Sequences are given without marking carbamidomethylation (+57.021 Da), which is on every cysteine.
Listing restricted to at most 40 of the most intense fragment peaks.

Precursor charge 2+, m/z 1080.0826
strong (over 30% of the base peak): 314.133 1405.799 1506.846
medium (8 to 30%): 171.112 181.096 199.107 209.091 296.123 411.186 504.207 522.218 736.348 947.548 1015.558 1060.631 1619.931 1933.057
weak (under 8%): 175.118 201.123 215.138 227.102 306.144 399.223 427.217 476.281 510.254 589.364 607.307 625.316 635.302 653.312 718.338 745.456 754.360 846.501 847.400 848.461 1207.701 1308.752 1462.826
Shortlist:
1. EPPTDITPTFLTTGVLSTLR (confident)
Formula: C97H159N23O32
Calculated mass: 2158.1522 Da
Mass error: -0.7 ppm
Intensity explained: 84%
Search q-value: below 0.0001
Protein match: GMP synthase [glutamine-hydrolyzing] (GMPS, A0A671YCN0)
Residues: 571-590
Species: Sparus aurata
Order taken from the database: P3-D5, G14-V15, S17-L19
Peak labels: 175.118 (y1+), 199.107 (a2+), 201.123 (internal LS), 209.091 (b2-H2O+), 215.138 (internal IT), 227.102 (b2+), 296.123 (internal PTD-H2O), 306.144 (b3-H2O+), 314.133 (internal PTD), 411.186 (internal PPTD), 427.217 (internal PTDI), 476.281 (y4+), 522.218 (b5-H2O+), 589.364 (y5+), 625.316 (a6+), 635.302 (b6-H2O+), 653.312 (b6+), 736.348 (b7-H2O+), 745.456 (y7+), 754.360 (b7+), 846.501 (y8+), 947.548 (y9+), 1015.558 (y19++), 1060.631 (y10+), 1207.701 (y11+), 1308.752 (y12+), 1405.799 (y13+), 1506.846 (y14+), 1619.931 (y15+), 1933.057 (y18+)

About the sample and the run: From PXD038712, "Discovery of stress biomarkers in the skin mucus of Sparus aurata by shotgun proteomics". Source organism: Sparus aurata. Sample conditions: material: skin mucus; treatment: hypoxia. Protein digestion was performed with trypsin. Instrument | Q Exactive.